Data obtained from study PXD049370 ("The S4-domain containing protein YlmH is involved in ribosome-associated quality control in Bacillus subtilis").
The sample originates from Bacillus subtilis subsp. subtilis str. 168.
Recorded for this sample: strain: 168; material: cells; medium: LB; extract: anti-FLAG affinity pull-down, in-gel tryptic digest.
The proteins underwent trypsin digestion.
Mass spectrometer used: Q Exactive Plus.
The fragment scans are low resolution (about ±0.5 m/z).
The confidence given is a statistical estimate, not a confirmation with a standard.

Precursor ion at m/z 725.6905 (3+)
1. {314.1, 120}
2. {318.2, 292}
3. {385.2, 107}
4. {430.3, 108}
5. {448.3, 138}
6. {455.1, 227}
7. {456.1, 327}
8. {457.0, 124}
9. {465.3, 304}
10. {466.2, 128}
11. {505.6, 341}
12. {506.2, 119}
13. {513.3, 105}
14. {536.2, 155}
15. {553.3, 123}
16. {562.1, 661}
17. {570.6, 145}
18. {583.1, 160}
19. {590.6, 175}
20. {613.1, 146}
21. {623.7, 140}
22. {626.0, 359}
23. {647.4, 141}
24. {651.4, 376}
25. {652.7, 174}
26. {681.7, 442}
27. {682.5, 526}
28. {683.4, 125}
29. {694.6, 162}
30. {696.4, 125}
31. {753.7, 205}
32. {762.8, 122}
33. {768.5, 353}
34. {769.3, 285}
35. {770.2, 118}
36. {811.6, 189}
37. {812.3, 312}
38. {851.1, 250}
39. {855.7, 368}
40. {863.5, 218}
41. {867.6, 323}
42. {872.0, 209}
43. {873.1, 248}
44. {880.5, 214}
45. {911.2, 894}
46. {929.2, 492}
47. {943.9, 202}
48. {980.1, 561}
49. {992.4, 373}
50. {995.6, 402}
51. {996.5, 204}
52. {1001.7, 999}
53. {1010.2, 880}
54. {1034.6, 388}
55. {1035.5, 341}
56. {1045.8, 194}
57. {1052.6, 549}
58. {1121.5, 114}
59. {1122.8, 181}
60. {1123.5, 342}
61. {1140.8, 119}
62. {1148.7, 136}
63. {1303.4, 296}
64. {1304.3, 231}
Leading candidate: [Delta:H(2)C(2)]-TADAAGLDAVVLGDGTADAFNGK
Probability correct: 85%
Modifications: an acetaldehyde adduct on the N-terminus; Theoretical neutral mass: 2174.0491 Da; Mass error: +0.2 ppm; Cleavages seen: 14 of 22; Source protein: 23S rRNA (guanosine(2553)-2'-O)-methyltransferase RlmP (rlmP, P94538)
Annotation:
314.1	b(3)
318.2	y(3)
385.2	b(4)
456.1	b(5)
457.0	b(5) 13C
465.3	y(4)
466.2	y(4) 13C
505.6	b(11) 2+
513.3	b(6)
536.2	y(5)
553.3	b(12)-H2O 2+
562.1	b(12) 2+
583.1	y(12) 2+
651.4	y(6)
682.5	y(14) 2+
762.8	b(17) 2+
811.6	b(18)-H2O 2+
812.3	b(9)
855.7	b(19) 2+
880.5	y(9)
911.2	b(10)
995.6	y(10)
996.5	y(10) 13C
1052.6	y(11)
1123.5	b(12)